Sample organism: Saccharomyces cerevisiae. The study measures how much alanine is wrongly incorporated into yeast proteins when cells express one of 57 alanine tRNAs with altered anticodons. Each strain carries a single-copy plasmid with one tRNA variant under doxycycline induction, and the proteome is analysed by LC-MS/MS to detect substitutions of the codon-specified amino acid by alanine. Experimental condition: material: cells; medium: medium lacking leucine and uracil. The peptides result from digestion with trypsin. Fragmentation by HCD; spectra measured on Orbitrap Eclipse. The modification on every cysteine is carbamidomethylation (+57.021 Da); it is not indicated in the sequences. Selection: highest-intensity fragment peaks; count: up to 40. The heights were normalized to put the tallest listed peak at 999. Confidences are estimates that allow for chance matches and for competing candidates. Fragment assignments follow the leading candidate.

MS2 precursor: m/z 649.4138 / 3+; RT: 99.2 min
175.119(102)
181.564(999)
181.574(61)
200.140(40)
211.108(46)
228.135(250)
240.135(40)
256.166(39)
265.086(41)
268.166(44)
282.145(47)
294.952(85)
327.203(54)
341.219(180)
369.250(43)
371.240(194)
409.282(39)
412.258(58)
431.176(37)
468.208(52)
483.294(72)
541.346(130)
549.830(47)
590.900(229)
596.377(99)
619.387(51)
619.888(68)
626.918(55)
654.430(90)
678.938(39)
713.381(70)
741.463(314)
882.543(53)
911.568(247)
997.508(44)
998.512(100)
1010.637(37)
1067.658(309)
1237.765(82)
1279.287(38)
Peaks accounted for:
175.119: y1 +R
371.240: y3 +PV
541.346: y4 +K[+42.0106]
654.430: y5 +I
741.463: y6 +S
911.568: y7 +K[+42.0106]
1010.637: y8 +V
1067.658: y9 +G
1237.765: y10 +K[+42.0106]
619.387: y10^2+
228.135: b2 +IN
341.219: b3 +L
596.377: b6 +IAA
211.108: b2-NH3
200.140: a2
256.166: IAA internal
268.166: K[+42.0106]P internal
327.203: K[+42.0106]GV internal
369.250: LIAA internal
412.258: NLIA internal
619.888: y10^2+ M+1
Interpretation: INLIAAIK[+42.0106]GVK[+42.0106]SIK[+42.0106]PVR [90%]
PTMs: acetylation on K8, acetylation on K11 and acetylation on K14
Calculated mass: 1945.2088 Da
Backbone bonds with an ion: 12 of 16
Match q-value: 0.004
Precursor neutral mass: 1945.220 Da
Order not shown by the fragments: I1-N2, I4-A6, P15-V16